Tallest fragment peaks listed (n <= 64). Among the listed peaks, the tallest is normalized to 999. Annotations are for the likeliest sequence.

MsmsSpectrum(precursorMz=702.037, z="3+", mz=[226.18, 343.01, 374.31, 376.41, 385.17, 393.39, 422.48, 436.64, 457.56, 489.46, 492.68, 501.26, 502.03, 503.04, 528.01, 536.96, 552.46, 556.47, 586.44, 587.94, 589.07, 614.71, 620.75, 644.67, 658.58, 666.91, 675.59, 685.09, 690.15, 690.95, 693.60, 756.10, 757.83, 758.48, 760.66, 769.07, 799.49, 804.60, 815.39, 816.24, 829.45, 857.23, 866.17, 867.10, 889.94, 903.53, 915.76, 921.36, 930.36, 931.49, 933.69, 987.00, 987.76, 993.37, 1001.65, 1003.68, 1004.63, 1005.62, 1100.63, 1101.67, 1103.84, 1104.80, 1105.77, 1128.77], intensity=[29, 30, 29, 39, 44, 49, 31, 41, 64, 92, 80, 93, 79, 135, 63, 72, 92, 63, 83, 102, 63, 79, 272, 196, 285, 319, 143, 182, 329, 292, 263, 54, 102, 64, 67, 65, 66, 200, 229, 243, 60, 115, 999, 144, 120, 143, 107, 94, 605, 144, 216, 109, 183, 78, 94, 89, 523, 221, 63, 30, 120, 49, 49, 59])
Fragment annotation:
y3+ +TKK 376.41
y4+ +L 489.46
y6+ +AD 675.59
y7+ +Q[Deamidated] 804.60
y8+ +E 933.69
y9+ +A 1004.63
y9++ 503.04
y10+ +V 1103.84
y10++ 552.46
y11++ +A 587.94
y15++ 815.39
y16++ +T 866.17
y17++ +K 930.36
y17+++ 620.75
y18++ +N 987.00
b3+ +MNK 374.31
b9+ 1001.65
b9++ 501.26
b10+ +V 1100.63
b17++ 915.76
y17-H2O++ 921.36
b9-H2O++ 492.68
b11++ or y5-H2O+ 586.44
y6-NH3+ or y18+++ 658.58
y9+ isotope 1005.62
b10+ isotope 1101.67
y10+ isotope 1104.80
Rank 1: MNKTDLINAVAEQ[Deamidated]ADLTKK
Posterior probability: 0.98
Alternatives: n/a
Mods: deamidation on Q13
Molecular formula: C89H154N24O32S
Calculated mass: 2103.0882 Da
Matched intensity: 55%
From protein: DNA-binding protein HU (hup, Q99U17)
Protein positions: 1-19
Organism: Staphylococcus aureus
Precursor neutral mass: 2103.089 Da
Residues the ladder does not order: D5-N8, A14-D15

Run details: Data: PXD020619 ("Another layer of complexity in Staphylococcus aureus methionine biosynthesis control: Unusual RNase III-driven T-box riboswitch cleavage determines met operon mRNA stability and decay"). The sample was obtained from Staphylococcus aureus subsp. aureus str. Newman. Sample conditions: strain: Newman; material: cells; medium: chemically defined medium without methionine; treatment: methionine addition after methionine deprivation; dose: 10 mM methionine. Enzyme used for proteolysis: trypsin. Low-resolution MS/MS; allow 0.5 m/z on fragment masses.